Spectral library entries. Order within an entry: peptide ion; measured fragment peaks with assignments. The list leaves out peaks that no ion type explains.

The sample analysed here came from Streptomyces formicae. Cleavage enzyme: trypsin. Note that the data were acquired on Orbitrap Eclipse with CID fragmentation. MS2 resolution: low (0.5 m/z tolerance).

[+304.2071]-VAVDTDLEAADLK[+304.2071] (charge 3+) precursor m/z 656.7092
451.32=100% "y1"
452.28=22% "y1 isotope"
564.35=11% "y2"
574.27=12% "b3 or b8++"
609.86=27% "b9++"
645.26=28% "b10++"
679.39=16% "y3"
680.38=5% "y3 isotope"
702.76=16% "b11++"
759.37=44% "b12++"
821.53=4% "y5"
Conf.: 99%

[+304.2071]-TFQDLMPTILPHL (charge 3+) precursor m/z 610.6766
366.24=10% "y3"
386.71=5% "y7-H2O++"
395.72=74% "y7++"
452.26=12% "y8-H2O++"
461.26=12% "y8++ or y4-H2O"
479.32=18% "y4"
517.76=6% "y9++"
520.90=75% "b6++"
592.48=10% "y5"
667.37=16% "b9-H2O++"
676.39=9% "b9++"
732.88=12% "b10++"
790.47=100% "y7"
791.49=32% "y7 isotope"
796.43=22% "b4"
797.36=4% "b4 isotope"
909.48=33% "b5"
910.53=6% "b5 isotope"
921.49=8% "y8"
1040.57=38% "b6"
1041.57=11% "b6 isotope"
Conf.: 99%

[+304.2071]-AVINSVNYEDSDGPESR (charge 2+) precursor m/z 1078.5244
376.33=10% "b1"
475.31=19% "b2"
545.17=80% "y5"
588.42=12% "b3"
702.46=10% "b4"
747.35=45% "y7"
789.48=6% "b5"
862.25=10% "y8"
870.55=7% "b6-H2O"
888.48=5% "b6"
991.36=5% "y9"
1002.57=10% "b7"
1154.44=9% "y10"
1165.65=9% "b8"
1268.51=18% "y11"
1294.67=16% "b9"
1367.54=9% "y12"
1392.76=6% "b10-NH3"
1409.71=58% "b10"
1410.74=5% "b10 isotope"
1454.57=16% "y13"
1455.53=4% "y13 isotope"
1496.74=4% "b11"
1568.64=27% "y14"
1593.78=4% "b12-H2O"
1594.70=9% "b12-NH3"
1611.76=100% "b12"
1612.69=15% "b12 isotope"
1681.71=26% "y15"
1780.77=13% "y16"
1781.79=4% "y16 isotope"
1894.91=9% "b15"
Conf.: 98%

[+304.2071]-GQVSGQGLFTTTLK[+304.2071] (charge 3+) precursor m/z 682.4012
451.30=100% "y1"
452.27=23% "y1 isotope"
459.74=8% "b7++"
516.25=8% "b8++"
564.36=43% "y2 or y7++"
590.26=13% "b9++"
640.83=13% "b10++"
665.47=13% "y3"
666.39=4% "y3 isotope"
732.31=24% "b12-H2O++"
766.55=7% "y4"
767.47=4% "y4 isotope"
788.91=44% "b13-H2O++"
798.42=12% "b13++"
867.52=3% "y5"
1031.55=4% "b8"
Conf.: 99%

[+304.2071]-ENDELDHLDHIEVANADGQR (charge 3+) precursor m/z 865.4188
360.16=71% "y3"
579.15=25% "b7++"
605.73=29% "y11++"
663.32=30% "b3"
693.37=60% "b9++"
731.28=26% "y7"
762.33=48% "b10++"
788.36=84% "y14++"
818.70=47% "b11++"
830.38=25% "y8"
959.45=100% "y9"
960.39=46% "y9 isotope"
1020.49=91% "b6"
1021.46=63% "b6 isotope"
1072.53=44% "y10"
1118.51=87% "b17++"
1209.59=54% "y11"
1210.98=25% "b19++"
Conf.: 99%